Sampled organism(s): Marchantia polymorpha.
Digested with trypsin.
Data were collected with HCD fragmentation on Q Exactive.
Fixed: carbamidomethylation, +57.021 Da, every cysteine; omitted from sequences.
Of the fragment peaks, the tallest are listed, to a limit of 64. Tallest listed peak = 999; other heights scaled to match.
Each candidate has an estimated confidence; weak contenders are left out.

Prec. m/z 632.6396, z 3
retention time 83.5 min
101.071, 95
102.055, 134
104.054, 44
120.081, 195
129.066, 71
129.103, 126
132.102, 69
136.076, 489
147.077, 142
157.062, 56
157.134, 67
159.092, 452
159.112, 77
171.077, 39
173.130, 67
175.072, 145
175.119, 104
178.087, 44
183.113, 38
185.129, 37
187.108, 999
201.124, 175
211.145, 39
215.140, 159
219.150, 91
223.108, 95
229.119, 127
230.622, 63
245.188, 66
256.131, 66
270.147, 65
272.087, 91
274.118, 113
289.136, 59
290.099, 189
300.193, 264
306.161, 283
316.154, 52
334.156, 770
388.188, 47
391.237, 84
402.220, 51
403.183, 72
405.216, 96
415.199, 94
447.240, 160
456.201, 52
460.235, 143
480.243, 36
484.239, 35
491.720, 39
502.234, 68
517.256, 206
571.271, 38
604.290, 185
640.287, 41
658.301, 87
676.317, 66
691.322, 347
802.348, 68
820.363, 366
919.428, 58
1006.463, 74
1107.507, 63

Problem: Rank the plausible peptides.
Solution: SSDLSSVLTSVESSGPGMR
Match probability: 99%

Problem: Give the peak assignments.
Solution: 102.055 imm E, 104.054 imm M, 147.077 a2, 157.062 b2-H2O, 175.072 b2, 175.119 y1, 230.622 y4²⁺, 272.087 b3-H2O, 289.136 y2-NH3, 290.099 b3, 300.193 SVL internal, 306.161 y2, 403.183 b4, 460.235 y4, 517.256 y5, 604.290 y6, 658.301 b7-H2O, 676.317 b7, 691.322 y7, 802.348 y8-H2O, 820.363 y8, 919.428 y9, 1006.463 y10, 1107.507 y11